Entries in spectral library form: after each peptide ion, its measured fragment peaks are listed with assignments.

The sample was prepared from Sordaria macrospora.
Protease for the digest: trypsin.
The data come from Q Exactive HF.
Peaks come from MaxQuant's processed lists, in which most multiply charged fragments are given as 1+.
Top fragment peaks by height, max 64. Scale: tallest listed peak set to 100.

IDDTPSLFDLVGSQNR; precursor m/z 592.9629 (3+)
561.275: 100 "y_5"
660.343: 36 "y_6"
560.274: 16 "internal-PSLFD"
504.253: 13 "y_4"
888.452: 12 "y_8"
1004.459: 11 "b_9"
355.070: 10
773.428: 8 "y_7"
263.103: 8 "internal-FD"
175.119: 7 "y_1"
611.268: 6 "b_6-H2O"
544.252: 6 "y_5-NH3"
742.363: 6 "b_7"
201.124: 6 "a_2"
229.119: 6 "b_2"
724.350: 6 "b_7-H2O"
445.190: 6 "b_4"
543.263: 5 "y_5-H2O"
376.188: 5 "internal-LFD"
280.165: 4 "internal-PSL-H2O"
1035.521: 4 "y_9"
272.136: 4 "y_2-NH3"
285.010: 3
289.163: 3 "y_2"
298.176: 3 "internal-PSL"
167.082: 3 "internal-PS-H2O"
417.220: 3 "y_3"
217.107: 3
673.357: 3 "internal-PSLFDL"
542.259: 3
629.279: 2 "b_6"
332.110: 2 "internal-DDT"
871.421: 2 "b_8-H2O"
344.146: 2 "b_3"
1117.543: 2 "b_10"
185.165: 2
643.321: 2 "y_6-NH3"
217.082: 2 "internal-DT"
629.398: 2
288.204: 2
185.092: 2 "internal-PS"
986.454: 2 "b_9-H2O"
514.267: 2
565.283: 2
136.076: 2
516.313: 2
299.063: 2
170.061: 2
496.242: 2
183.114: 2
383.167: 2
400.191: 2 "y_3-NH3"
157.098: 2 "internal-VG"
642.331: 2 "y_6-H2O"
158.093: 2 "y_1-NH3"
129.103: 2 "internal-VG-CO"
427.184: 2 "b_4-H2O"
987.445: 1
141.067: 1
239.095: 1
694.337: 1
235.110: 1 "internal-FD-CO"
159.077: 1
310.160: 1
Assignment confidence: 99%

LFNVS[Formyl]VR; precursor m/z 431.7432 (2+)
86.097: 100 "immonium L/I"
120.081: 80 "immonium F"
602.326: 55 "y_5"
233.165: 53 "a_2"
556.322: 25
175.119: 22 "y_1"
72.082: 21 "immonium V"
529.292: 16
749.395: 16 "y_6"
131.082: 11
261.161: 11 "b_2"
110.072: 11
175.087: 10
715.373: 10
102.055: 9
389.216: 9 "y_3"
703.400: 9
291.167: 8
488.283: 8 "y_4"
147.113: 8
129.103: 8
159.077: 8
118.087: 8
889.454: 7
404.252: 7
136.076: 7
531.291: 6
159.093: 6
972.492: 6
70.066: 6
442.275: 6
84.081: 5
174.058: 5
590.333: 5
158.092: 5 "y_1-NH3"
186.124: 5 "internal-NV-CO"
300.170: 4
585.298: 4 "y_5-NH3"
262.120: 4 "internal-FN"
310.157: 4
87.056: 4 "immonium N"
306.162: 3
274.189: 3 "y_2"
84.045: 3
361.028: 3
354.178: 3
416.265: 3
257.162: 3 "y_2-NH3"
130.087: 3
207.114: 3
283.143: 3
141.103: 3
204.136: 3
272.175: 3
375.204: 3 "b_3"
187.072: 2
990.504: 2
214.119: 2 "internal-NV"
343.210: 2
345.225: 2
409.713: 2
157.134: 2
773.399: 2
187.088: 1
Assignment confidence: 90%

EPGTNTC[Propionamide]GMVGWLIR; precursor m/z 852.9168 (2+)
931.521: 100 "y_8"
315.167: 95
2014.075: 91
2128.162: 90
1105.566: 88 "y_9"
644.389: 87 "y_5"
1206.614: 72 "y_10"
2240.241: 56
743.460: 47 "y_6"
1944.037: 44
730.374: 39
582.252: 35 "b_6-H2O"
401.288: 34 "y_3"
1320.658: 34 "y_11"
175.119: 32 "y_1"
564.240: 28
209.092: 28 "b_2-H2O"
915.979: 27
1716.859: 26
202.083: 25
349.151: 24
297.156: 24
915.489: 23
814.447: 22
131.082: 21 "internal-GT-CO"
367.162: 21 "b_4-H2O"
288.204: 18 "y_2"
874.497: 18 "y_7"
428.252: 18
287.171: 17
1478.721: 16 "y_13"
504.279: 15
587.367: 15 "y_4"
199.181: 15 "internal-LI-CO"
227.176: 15 "internal-LI"
1302.638: 14 "y_11-H2O"
243.134: 14
298.212: 14
1472.792: 14
216.098: 13 "internal-TN"
1997.037: 13
1234.569: 13
463.193: 13
801.418: 12
174.088: 12
2110.145: 11
215.140: 11
1107.526: 11
1064.091: 11
181.097: 11
159.077: 10 "internal-GT"
481.206: 10 "b_5-H2O"
141.066: 10 "internal-GT-H2O"
273.120: 10 "internal-GTN"
418.172: 10
1153.620: 9
884.445: 9
234.145: 9
708.289: 9
972.031: 8
238.119: 8
185.129: 8
199.108: 8 "a_2"
1461.702: 8 "y_13-NH3"
Assignment confidence: 90%

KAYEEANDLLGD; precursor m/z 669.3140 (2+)
921.397: 100 "b_8"
1034.481: 52 "b_9"
191.067: 35 "y_2"
134.045: 24 "y_1"
171.113: 14 "internal-LG"
304.151: 13 "y_3"
1017.466: 11 "b_9-NH3"
692.324: 8 "b_6"
129.103: 8
621.288: 8 "b_5"
173.056: 7 "y_2-H2O"
806.372: 7 "b_7"
159.113: 7
230.078: 6 "internal-ND"
244.129: 6
363.204: 5 "b_3"
143.118: 5 "internal-LG-CO"
492.246: 5 "b_4"
1006.479: 5
301.115: 4 "internal-AND"
980.473: 4
247.112: 4
136.076: 4 "immonium Y"
430.158: 3 "internal-EAND"
903.384: 3 "b_8-H2O"
1147.546: 3
339.166: 3
474.236: 3 "b_4-H2O"
187.108: 3
904.375: 3 "b_8-NH3"
343.160: 2 "internal-NDL"
199.180: 2 "internal-LL-CO"
200.141: 2 "b_2"
452.196: 2 "b_8-H2O++"
284.088: 2
1036.466: 2
722.261: 2
397.175: 2
201.124: 2
819.450: 2
747.405: 2
622.302: 2
452.256: 1
175.120: 1
979.480: 1
989.460: 1
127.050: 1
875.396: 1
789.345: 1 "b_7-NH3"
1150.585: 1
414.199: 1 "internal-ANDL"
346.667: 1 "b_6++"
227.176: 1 "internal-LL"
1148.566: 1
603.283: 1 "b_5-H2O"
999.441: 1
452.686: 1 "b_8-NH3++"
1007.470: 1
Assignment confidence: 99%

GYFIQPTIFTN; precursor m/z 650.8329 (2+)
120.081: 100 "immonium F"
368.161: 72 "b_3"
133.061: 51 "y_1"
234.109: 41 "y_2"
221.093: 35 "b_2"
193.098: 25 "a_2"
294.182: 23 "internal-PTI-H2O"
233.165: 23 "internal-FI-CO"
692.363: 21 "y_6"
323.140: 21
136.076: 19 "immonium Y"
249.124: 18 "internal-FT"
312.192: 18 "internal-PTI"
181.098: 17 "internal-PT-H2O"
261.160: 16 "internal-FI"
363.166: 15 "y_3-H2O"
199.108: 15 "internal-PT"
217.083: 13 "y_2-NH3"
431.267: 12
459.261: 12 "internal-PTIF"
381.177: 12 "y_3"
395.230: 11
221.129: 10 "internal-FT-CO"
481.246: 9 "b_4"
349.151: 9
423.225: 9
242.151: 8 "internal-IQ"
542.299: 8
173.129: 8
389.220: 7 "internal-FIQ"
187.145: 6 "internal-TI-CO"
216.098: 6 "y_2-H2O"
802.411: 6 "y_7-H2O"
674.355: 6 "y_6-H2O"
453.251: 5 "a_4"
560.312: 5 "internal-PTIFT"
201.123: 5
362.208: 5 "internal-TIF"
476.248: 5 "y_4-H2O"
129.103: 5
675.345: 4
327.164: 4
175.120: 4
377.218: 4
215.139: 4 "internal-TI"
101.072: 4 "immonium Q"
496.221: 4
422.241: 4
405.216: 3
344.199: 3 "internal-TIF-H2O"
309.157: 3
219.081: 3
199.073: 3
171.077: 3
171.113: 3 "internal-PT-CO"
581.304: 3
785.387: 3
441.257: 3
311.140: 3 "internal-YF"
564.284: 3
657.323: 3
587.312: 3
176.107: 3
570.299: 3
Assignment confidence: 99%